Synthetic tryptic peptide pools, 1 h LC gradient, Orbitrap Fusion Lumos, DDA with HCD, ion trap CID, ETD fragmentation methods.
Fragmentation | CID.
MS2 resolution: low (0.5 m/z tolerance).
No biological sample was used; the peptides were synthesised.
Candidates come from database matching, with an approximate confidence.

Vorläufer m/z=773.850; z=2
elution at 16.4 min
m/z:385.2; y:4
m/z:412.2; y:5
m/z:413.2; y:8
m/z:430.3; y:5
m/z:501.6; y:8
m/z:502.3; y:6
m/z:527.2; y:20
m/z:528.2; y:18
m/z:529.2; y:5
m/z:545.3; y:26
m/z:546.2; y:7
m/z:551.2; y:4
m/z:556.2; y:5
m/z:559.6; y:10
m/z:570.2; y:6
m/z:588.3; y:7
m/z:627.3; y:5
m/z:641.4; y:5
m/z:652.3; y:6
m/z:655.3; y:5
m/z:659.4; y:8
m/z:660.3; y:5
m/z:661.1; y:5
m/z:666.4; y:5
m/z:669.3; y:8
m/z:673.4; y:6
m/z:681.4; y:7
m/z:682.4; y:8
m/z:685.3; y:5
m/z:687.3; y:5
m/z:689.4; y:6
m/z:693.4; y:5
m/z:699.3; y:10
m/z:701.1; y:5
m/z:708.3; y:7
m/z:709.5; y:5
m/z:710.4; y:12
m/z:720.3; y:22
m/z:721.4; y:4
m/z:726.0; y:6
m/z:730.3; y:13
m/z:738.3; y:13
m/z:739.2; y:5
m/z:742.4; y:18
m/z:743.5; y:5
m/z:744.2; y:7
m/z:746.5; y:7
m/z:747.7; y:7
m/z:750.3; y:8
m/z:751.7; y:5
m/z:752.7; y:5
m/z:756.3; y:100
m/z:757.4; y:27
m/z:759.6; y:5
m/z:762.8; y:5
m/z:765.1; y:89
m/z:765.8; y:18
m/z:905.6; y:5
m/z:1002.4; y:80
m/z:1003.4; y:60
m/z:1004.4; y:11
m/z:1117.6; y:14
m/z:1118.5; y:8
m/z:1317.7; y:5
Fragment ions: {"720.3": "y7+", "1002.4": "y10+", "1117.6": "y11+", "559.6": "y11++", "1317.7": "y13+", "659.4": "y13++", "430.3": "b4+", "545.3": "b5+", "699.3": "b7+", "412.2": "b4-H2O+", "413.2": "b4-NH3+", "527.2": "b5-H2O+", "681.4": "b7-H2O+", "765.1": "prec-H2O++", "546.2": "b5+ iso1", "721.4": "y7+ iso1", "1003.4": "y10+ iso1", "1118.5": "y11+ iso1"}
What it could be:
1. QTSLDPGQSQEGDGK (99%)
Calculated mass: 1545.6907 Da
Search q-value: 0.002
Observed mass: 1545.685 Da
Termini: one end was not made by the enzyme